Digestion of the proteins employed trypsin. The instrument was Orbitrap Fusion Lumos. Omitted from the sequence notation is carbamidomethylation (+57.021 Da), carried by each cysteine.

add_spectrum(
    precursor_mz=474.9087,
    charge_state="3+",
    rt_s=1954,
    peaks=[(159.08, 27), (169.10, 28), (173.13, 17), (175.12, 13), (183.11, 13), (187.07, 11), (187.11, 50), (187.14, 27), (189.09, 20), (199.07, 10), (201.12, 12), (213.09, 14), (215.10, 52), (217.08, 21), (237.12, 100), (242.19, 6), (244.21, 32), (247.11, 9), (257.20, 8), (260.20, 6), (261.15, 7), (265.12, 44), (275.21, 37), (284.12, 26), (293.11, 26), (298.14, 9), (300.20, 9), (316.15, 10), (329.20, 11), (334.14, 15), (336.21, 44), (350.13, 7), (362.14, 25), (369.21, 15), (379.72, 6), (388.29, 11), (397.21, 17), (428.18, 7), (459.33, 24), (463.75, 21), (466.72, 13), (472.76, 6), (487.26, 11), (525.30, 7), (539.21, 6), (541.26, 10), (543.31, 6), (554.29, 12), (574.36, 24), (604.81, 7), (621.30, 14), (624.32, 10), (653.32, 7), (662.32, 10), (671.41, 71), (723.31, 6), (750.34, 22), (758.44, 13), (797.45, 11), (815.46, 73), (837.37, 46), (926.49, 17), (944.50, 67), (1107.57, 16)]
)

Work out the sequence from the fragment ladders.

At charge 3+, a precursor m/z of 474.9087 gives a neutral mass of 1421.704 Da.

y-ion series, C-terminus onward, starting at 19.018 (water plus a proton):
y2 275.21: +256.19 = possibly K + K
y3 388.29: +113.08 = L/I
y4 459.33: +71.04 = A
y5 574.36: +115.03 = D
y6 671.41: +97.05 = P
y7 758.44: +87.03 = S
y8 815.46: +57.02 = G
y9 944.50: +129.04 = E
y10 1107.57: +163.07 = Y
Gap from the last y ion to MH+: 315.14 = possibly E + W (order not shown)

Take a proton (1.007) as the start and read the b series from the N-terminus:
b2 215.10: +214.09 = possibly D + V (order not shown)
b3 316.15: +101.05 = T

Partial sequence: <214.09>TYEGSPDAL<256.19>. Any L could be I.

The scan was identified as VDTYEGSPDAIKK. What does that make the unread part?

The gap of 214.09 is VD, calculated 214.095.
The gap of 256.19 is KK, calculated 256.190.
The peptide's calculated mass is 1421.704 Da.

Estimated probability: 0.99
Assignments: {"TY-CO internal": 237.12, "y8": 815.46, "y6": 671.41, "y9": 944.50, "b2": 215.10, "a2": 187.11, "TY internal": 265.12, "y6(2+)": 336.21, "y2": 275.21, "EG-CO internal": 159.08, "YE internal": 293.11, "PDA internal": 284.12, "y5": 574.36, "y4": 459.33, "DT internal": 217.08, "y9-H2O(2+)": 463.75, "DT-CO internal": 189.09, "y9-H2O": 926.49, "PDAI internal": 397.21, "y10": 1107.57, "PD internal": 213.09, "y7": 758.44, "y10(2+)": 554.29, "y8-H2O": 797.45, "y3": 388.29, "EG internal": 187.07, "b3": 316.15, "y12(2+)": 662.32, "DT-H2O internal": 199.07, "b3-H2O": 298.14, "TY-H2O internal": 247.11, "y2-H2O": 257.20, "y12-H2O(2+)": 653.32, "y11(2+)": 604.81, "PDAIK internal": 525.30, "YEG internal": 350.13, "y9(2+)": 472.76, "y7(2+)": 379.72, "IK internal": 242.19}
Likely co-fragmented peptide: ISEYEGPR [z=2] - y1 175.12, b2 201.12, y3 329.20, y5 621.30, y6 750.34, y7 837.37